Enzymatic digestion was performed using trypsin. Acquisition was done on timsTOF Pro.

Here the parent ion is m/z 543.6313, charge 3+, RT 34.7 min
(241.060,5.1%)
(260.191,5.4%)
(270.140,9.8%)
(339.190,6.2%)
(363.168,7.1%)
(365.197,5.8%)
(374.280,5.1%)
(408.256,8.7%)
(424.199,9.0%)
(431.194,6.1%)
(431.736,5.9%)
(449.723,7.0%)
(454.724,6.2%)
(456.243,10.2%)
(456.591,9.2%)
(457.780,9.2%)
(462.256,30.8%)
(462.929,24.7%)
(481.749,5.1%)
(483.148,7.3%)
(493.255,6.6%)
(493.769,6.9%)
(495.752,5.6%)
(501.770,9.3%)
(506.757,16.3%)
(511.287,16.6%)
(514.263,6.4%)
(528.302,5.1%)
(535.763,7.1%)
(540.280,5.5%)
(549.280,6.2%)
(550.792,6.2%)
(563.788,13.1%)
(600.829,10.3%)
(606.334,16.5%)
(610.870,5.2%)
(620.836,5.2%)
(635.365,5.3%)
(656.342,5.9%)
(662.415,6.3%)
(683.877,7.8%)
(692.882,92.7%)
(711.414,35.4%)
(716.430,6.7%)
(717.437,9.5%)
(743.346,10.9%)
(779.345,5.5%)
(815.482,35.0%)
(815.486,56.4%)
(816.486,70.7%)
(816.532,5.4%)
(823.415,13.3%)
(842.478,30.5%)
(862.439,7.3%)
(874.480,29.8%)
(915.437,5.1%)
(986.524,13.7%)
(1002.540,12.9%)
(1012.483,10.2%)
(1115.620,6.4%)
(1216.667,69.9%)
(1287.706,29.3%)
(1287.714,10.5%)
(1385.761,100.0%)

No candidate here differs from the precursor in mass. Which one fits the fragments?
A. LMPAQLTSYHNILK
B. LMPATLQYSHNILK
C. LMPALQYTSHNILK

B, LMPATLQYSHNILK.

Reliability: 99%
Annotated peaks: y12^3+ (462.256); y8-17^2+ (493.255); y8^2+ (501.770); internal PATLQ (511.287); y12-18^2+ (683.877); y12^2+ (692.882); y6 (711.414); y7 (874.480); y8 (1002.540); y9 (1115.620); y10 (1216.667); y11 (1287.706)